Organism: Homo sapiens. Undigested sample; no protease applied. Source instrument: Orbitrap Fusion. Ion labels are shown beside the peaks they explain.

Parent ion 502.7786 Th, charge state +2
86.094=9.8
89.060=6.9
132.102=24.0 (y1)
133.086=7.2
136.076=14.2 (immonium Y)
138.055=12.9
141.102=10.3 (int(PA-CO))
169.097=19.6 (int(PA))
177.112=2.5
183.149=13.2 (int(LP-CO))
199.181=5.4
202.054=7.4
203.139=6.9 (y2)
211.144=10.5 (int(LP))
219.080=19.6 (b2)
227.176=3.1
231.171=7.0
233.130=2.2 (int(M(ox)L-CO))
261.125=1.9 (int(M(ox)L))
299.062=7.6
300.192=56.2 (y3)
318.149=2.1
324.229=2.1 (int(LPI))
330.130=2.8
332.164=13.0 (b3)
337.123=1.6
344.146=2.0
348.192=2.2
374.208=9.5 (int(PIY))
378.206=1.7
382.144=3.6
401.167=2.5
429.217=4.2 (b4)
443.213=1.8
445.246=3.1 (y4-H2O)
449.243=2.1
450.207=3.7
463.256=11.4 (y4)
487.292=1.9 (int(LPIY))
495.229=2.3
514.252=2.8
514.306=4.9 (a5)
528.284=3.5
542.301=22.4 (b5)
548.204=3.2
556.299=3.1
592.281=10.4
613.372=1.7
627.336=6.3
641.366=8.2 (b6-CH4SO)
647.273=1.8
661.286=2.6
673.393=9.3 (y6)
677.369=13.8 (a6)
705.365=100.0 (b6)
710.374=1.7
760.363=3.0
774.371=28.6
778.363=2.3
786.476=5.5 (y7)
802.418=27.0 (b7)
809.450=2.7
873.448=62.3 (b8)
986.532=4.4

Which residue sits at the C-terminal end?
L/I, that is, leucine or isoleucine.

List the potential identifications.
AM(ox)LPIYPAI
Match confidence: confident, 99%
Probable co-eluting peptide: ILDDVAM(ox)VL, 2+, precursor 502.77. Ions: b2 (227.176), y2 (231.171), y3 (378.206), y4 (449.243), b5 (556.299), b6 (627.336), b7 (774.371), y7 (778.363)